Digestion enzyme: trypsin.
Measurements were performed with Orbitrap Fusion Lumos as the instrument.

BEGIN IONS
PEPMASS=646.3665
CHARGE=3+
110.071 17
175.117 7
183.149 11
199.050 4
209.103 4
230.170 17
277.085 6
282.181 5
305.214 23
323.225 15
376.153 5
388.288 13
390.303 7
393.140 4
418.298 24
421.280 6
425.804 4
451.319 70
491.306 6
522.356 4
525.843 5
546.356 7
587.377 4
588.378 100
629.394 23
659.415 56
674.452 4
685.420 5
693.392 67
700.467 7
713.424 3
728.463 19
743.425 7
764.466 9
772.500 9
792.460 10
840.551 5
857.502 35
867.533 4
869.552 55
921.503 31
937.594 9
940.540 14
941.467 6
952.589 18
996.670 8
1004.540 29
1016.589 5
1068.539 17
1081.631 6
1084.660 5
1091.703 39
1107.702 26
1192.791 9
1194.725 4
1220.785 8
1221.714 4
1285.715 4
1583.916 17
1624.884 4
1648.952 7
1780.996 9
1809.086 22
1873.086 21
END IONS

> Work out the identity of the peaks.
451.319 = y_1 | 588.378 = y_2 | 659.415 = y_3 | 772.500 = y_4 | 869.552 = y_5 | 1016.589 = y_6 | 418.298 = b_1 | 546.356 = b_2 | 693.392 = b_3 | 792.460 = b_4 | 921.503 = b_5 | 1068.539 = b_6 | 952.589 = y_6-CH4SO | 1081.631 = y_7-CH4SO | 629.394 = b_3-CH4SO | 728.463 = b_4-CH4SO | 857.502 = b_5-CH4SO | 1004.540 = b_6-CH4SO | 1285.715 = b_9-CH4SO | 390.303 = a_1 | 764.466 = a_4 | 209.103 = int AH | 277.085 = int EM[+15.9949] | 282.181 = int PLA | 376.153 = int M[+15.9949]VE | 110.071 = H immonium | 305.214 = tag ion

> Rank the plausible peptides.
[+304.2071]-LQM[+15.9949]VEM[+15.9949]PLAHK[+304.2071] [99%]

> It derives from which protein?
Serpin H1 (Serpinh1, P19324), residues 252 to 262.